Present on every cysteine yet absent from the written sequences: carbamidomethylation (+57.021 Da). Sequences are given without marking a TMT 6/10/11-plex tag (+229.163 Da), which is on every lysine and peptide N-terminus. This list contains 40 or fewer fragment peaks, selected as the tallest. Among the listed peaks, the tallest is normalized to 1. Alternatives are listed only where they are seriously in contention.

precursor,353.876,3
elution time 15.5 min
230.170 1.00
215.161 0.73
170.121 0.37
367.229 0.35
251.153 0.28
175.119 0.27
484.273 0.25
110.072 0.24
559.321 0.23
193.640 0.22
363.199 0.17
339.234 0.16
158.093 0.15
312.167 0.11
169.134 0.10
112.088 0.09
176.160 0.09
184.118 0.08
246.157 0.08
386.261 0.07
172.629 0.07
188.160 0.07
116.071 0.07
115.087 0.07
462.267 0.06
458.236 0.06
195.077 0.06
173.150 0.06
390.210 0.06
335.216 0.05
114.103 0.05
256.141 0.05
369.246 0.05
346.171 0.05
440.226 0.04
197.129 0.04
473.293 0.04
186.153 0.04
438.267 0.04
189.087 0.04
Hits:
- RDPVSTR (0.99)
Elemental formula: C41[13C]4H79N14[15N]O14 | Calculated mass: 1058.6035 Da | Protein: Proteasome adapter and scaffold protein ECM29 (Ecpas, Q6PDI5) | Protein positions: 321-327 | Precursor neutral mass: 1058.606 Da | Order taken from the database: S5-T6
Assigned peaks:
mz,ion
112.088,imm R-17
158.093,y1-17
175.119,y1
193.640,b1^2+
230.170,intact tag
251.153,b2^2+
346.171,y3-17
363.199,y3
462.267,y4
484.273,b2-17
559.321,y5

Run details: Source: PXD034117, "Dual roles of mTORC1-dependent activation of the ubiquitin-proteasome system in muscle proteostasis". The sample comes from Mus musculus. Conditions of this sample: material: skeletal muscle. Protease for the digest: trypsin. Data were collected on Q Exactive HF.